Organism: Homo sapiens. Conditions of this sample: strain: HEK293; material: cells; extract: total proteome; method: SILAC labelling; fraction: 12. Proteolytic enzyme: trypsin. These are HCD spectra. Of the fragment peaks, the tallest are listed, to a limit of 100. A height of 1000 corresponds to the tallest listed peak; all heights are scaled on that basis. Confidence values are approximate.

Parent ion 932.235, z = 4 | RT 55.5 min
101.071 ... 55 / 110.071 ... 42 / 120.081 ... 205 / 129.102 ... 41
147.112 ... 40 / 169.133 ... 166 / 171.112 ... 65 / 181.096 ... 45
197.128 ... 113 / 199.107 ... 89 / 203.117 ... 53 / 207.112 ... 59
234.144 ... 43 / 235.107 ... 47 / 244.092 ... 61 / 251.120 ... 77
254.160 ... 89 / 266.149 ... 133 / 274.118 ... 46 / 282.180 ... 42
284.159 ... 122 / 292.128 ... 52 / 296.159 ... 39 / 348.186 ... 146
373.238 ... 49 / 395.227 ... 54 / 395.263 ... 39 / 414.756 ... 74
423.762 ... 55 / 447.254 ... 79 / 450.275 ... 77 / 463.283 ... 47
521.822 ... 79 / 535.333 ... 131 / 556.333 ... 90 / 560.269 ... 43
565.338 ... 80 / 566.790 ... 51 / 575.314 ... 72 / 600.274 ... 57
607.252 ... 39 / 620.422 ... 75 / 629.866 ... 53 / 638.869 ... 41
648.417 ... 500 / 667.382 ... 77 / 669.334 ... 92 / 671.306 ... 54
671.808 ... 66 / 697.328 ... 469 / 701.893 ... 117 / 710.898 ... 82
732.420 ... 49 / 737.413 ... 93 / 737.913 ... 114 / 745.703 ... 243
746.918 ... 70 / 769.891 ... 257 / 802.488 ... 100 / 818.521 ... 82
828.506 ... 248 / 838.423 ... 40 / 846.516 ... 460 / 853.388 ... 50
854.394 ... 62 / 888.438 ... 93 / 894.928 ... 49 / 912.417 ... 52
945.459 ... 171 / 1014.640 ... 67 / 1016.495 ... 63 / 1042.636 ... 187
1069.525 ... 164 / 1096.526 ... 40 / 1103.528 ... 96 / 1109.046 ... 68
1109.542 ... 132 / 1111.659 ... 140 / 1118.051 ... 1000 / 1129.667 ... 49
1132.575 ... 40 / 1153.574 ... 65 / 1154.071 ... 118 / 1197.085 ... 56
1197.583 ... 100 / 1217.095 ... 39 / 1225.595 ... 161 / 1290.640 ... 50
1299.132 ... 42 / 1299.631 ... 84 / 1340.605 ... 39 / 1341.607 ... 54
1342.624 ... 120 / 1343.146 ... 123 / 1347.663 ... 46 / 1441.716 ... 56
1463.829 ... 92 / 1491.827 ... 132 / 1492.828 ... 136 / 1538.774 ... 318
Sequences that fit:
1. PRPALLPTPVSFGSAPPTTYHPPLQSAGPSEQVNSK, 99%
PTMs: none; Formula: C168H261N45O51; Theoretical neutral mass: 3724.9213 Da; Bond coverage: 24 of 35; Source protein: YLP motif-containing protein 1 (YLPM1, P49750); Protein positions: 666-701; Organism: Homo sapiens
Fragment matches: 1118.05 y21 2+, 648.42 b6, 697.33 internal PPTTYH, 846.52 b8, 1538.77 y15, 769.89 y15 2+, 828.51 b8-H2O, 745.70 y21 3+, 120.08 immonium F, 1042.64 b10, 945.46 y9, 169.13 internal PV-CO, 1069.53 y20 2+, 1225.60 y24 2+, 348.19 y3, 1111.66 b11-H2O, 1492.83 b15 isotope, 266.15 internal APP, 1491.83 b15, 1109.54 y21-NH3 2+, 535.33 b5, 284.16 internal PVS, 1154.07 y22 2+ isotope, 701.89 b14-H2O 2+, 737.91 b15-H2O 2+ isotope, 197.13 internal PV, 1197.58 y23 2+ isotope, 1103.53 y11, 888.44 y8, 737.41 b15-H2O 2+, 1463.83 a15, 556.33 b11-H2O 2+, 199.11 internal PT, 254.16 b2, 1299.63 y25 2+ isotope, 710.90 b14 2+, 818.52 a8, 565.34 b11 2+, 447.25 y4, 521.82 b10 2+, 667.38 b13 2+, 620.42 a6, 414.76 b8-H2O 2+, 575.31 y5, 1109.05 y21-H2O 2+, 1014.64 a10, 1153.57 y22 2+, 171.11 internal PT-CO, 1016.50 y10, 207.11 internal SF-CO, 600.27 internal PTTYH, 1197.09 y23 2+, 1441.72 y14, 423.76 b8 2+, 101.07 immonium Q, 395.23 internal PTPV, 203.12 b4-NH3 2+, 629.87 b12-H2O 2+, 292.13 internal SFG, 1129.67 b11, 373.24 b7 2+, 235.11 internal SF, 463.28 b9-H2O 2+, 274.12 internal SFG-H2O, 181.10 internal PT-H2O, 560.27 internal PPTTY, 234.14 y2, 282.18 internal PAL, 1299.13 y25 2+, 110.07 immonium H, 638.87 b12 2+, 129.10 y1-H2O, 147.11 y1, 838.42 y16 2+, 296.16 internal PTP, 395.26 internal PALL